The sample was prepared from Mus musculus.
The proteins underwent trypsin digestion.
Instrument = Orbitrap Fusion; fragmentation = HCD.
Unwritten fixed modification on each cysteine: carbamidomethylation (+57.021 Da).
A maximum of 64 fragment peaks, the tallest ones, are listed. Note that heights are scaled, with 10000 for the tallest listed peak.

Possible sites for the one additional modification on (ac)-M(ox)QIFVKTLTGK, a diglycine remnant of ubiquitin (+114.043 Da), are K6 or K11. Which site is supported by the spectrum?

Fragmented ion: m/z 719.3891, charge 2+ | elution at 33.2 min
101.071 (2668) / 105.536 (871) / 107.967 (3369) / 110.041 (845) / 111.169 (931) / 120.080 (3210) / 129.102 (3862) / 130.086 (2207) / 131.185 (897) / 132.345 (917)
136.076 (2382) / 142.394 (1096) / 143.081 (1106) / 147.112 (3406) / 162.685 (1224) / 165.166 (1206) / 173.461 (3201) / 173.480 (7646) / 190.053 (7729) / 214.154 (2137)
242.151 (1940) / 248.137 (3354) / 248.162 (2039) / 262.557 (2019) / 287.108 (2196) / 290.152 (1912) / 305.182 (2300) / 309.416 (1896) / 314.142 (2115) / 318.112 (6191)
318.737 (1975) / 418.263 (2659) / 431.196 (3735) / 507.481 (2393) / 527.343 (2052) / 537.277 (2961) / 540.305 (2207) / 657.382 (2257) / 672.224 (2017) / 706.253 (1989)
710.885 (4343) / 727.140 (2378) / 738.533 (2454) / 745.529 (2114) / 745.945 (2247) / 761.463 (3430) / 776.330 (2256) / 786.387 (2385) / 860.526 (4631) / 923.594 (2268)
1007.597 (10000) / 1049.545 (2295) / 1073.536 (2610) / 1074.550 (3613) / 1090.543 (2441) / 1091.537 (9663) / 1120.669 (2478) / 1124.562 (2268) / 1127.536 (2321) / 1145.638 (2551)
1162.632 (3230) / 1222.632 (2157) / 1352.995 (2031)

The site turns out to be K6: (ac)-M(ox)QIFVK(gg)TLTGK. A fit to y1 at 147.112, y3 at 305.182 and y4 at 418.263 is obtained with K6 and not with K11.

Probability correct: 98%
Assignments: immonium Q = 101.071, immonium F = 120.080, y1-H2O = 129.102, y1-NH3 = 130.086, y1 = 147.112, b1 = 190.053, y3 = 305.182, b2 = 318.112, y4 = 418.263, b3 = 431.196, precursor-NH3(2+) = 710.885, y6 = 761.463, y7 = 860.526, y8 = 1007.597, y9 = 1120.669